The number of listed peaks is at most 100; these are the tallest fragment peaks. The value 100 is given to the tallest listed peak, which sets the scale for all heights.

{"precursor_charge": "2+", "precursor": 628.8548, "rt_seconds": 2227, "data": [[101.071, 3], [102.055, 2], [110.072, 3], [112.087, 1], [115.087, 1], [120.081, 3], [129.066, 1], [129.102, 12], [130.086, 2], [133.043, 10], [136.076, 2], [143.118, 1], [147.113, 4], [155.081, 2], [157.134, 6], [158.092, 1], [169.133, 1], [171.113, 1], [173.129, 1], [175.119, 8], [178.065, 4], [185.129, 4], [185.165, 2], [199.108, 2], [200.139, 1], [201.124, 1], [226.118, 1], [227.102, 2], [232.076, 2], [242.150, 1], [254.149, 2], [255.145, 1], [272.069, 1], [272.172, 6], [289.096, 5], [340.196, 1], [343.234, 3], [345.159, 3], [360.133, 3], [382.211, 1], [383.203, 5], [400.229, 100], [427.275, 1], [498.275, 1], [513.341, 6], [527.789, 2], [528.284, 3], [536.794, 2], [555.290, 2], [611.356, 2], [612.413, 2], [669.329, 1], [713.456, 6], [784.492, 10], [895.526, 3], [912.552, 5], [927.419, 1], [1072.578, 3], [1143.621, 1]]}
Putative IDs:
- LAC[Carbamidomethyl]QATVIGPVK | 99%
Calculated monoisotopic mass: 1255.6958 Da
Mass error: -0.6 ppm
Bond coverage: 9 of 11
Order not shown by the fragments: I8-G9, P10-V11
Marked peaks: 147.113: y1, 343.234: y3, 513.341: y5, 612.413: y6, 713.456: y7, 784.492: y8, 912.552: y9, 1072.578: y10, 536.794: y10++, 1143.621: y11, 185.129: b2, 345.159: b3, 129.102: y1-H2O, 130.086: y1-NH3, 895.526: y9-NH3, 527.789: y10-H2O++, 528.284: y10-NH3++, 157.134: a2, 254.149: int. GPV, 360.133: int. AC[Carbamidomethyl]Q, 101.071: imm(Q), 133.043: imm(C(cam))

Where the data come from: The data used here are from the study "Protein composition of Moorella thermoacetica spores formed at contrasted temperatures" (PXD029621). Taxon: Moorella thermoacetica ATCC 39073. Conditions of this sample: strain: ATCC 39073; material: spores; treatment: sporulation at 55 °C; medium: meat liver agar; extract: total spore protein extract. Proteins were proteolysed with trypsin. MS instrument: Exactive Plus | fragmentation: HCD.